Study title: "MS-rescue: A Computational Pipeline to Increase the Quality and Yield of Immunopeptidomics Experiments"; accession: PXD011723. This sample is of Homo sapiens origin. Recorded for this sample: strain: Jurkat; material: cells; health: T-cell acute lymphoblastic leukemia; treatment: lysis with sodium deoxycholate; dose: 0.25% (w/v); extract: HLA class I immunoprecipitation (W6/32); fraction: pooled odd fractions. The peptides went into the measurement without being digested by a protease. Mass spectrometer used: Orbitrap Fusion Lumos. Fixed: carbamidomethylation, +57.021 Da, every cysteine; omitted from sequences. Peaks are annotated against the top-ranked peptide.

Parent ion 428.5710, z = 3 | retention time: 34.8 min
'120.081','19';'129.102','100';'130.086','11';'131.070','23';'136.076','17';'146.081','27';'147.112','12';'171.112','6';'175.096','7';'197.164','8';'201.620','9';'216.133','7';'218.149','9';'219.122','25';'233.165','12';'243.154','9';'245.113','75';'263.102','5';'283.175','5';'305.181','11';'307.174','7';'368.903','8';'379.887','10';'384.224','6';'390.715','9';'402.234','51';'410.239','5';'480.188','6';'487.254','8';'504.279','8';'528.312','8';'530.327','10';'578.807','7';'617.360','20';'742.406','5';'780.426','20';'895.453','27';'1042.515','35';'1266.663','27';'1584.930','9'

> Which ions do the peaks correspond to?
mz,ion
147.112,y1 +K
218.149,y2 +A
305.181,y3 +S
402.234,y4 +P
201.620,y4++
530.327,y5 +K
617.360,y6 +S
780.426,y7 +Y
390.715,y7++
895.453,y8 +D
1042.515,y9 +F
504.279,b4
129.102,y1-H2O
130.086,y1-NH3
384.224,y4-H2O
487.254,b4-NH3
216.133,int SK
263.102,int FD
120.081,imm F
136.076,imm Y

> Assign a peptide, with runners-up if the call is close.
KLFDYSKPSAK, probability 99%

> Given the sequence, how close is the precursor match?
m/z (calc) = 428.5713; error = -0.8 ppm.

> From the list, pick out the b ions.
b4.

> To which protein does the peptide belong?
Cleavage stimulation factor subunit 1 (CSTF1, Q05048), residues 198 to 208.